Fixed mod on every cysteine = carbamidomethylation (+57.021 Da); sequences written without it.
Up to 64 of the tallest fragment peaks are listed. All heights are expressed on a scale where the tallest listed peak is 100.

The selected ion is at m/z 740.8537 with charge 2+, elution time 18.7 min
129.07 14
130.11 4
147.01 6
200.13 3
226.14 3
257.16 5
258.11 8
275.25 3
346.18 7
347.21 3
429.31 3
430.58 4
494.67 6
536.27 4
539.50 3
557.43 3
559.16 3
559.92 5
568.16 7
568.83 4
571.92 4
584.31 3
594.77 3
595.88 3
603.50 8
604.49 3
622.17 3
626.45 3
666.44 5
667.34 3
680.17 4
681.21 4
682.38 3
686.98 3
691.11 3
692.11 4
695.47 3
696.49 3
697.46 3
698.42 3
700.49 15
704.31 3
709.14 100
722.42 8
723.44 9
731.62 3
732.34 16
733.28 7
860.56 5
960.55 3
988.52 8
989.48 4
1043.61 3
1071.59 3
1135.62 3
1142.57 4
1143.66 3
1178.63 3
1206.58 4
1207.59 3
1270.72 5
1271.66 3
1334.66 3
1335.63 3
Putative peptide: RFGGGQEQQM(+15.99)AQK (confident, 99%)
Modified residues: oxidation on M10 | Formula: C60H97N21O21S | Theoretical neutral mass: 1479.6889 Da | Explained intensity: 18% | Taxon: Trypanosoma brucei | Precursor neutral mass: 1479.693 Da | Order not shown by the fragments: R1-M10
Peak labels: 129.07 (a1+ or y1-H2O+), 147.01 (y1+), 257.16 (y2-H2O+), 258.11 (y2-NH3+), 275.25 (y2+), 346.18 (y3+), 603.50 (b6+ or y5-H2O+), 960.55 (a9+), 1135.62 (b10+), 1206.58 (b11+), 1207.59 (b11+ 13C), 1334.66 (b12+), 1335.63 (b12+ 13C)

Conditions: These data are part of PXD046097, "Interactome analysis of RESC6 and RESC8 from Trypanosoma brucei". The sample originates from Trypanosoma brucei. The sample: strain: procyclic form 29-13; material: mitochondrial extract; extract: streptavidin pulldown of biotinylated proteins; genotype: RESC6-TurboID, RESC14 RNAi. enzyme=trypsin. The mass spectrometer used was Orbitrap Fusion Lumos, with HCD as the fragmentation method. Low-resolution MS/MS; allow 0.5 m/z on fragment masses.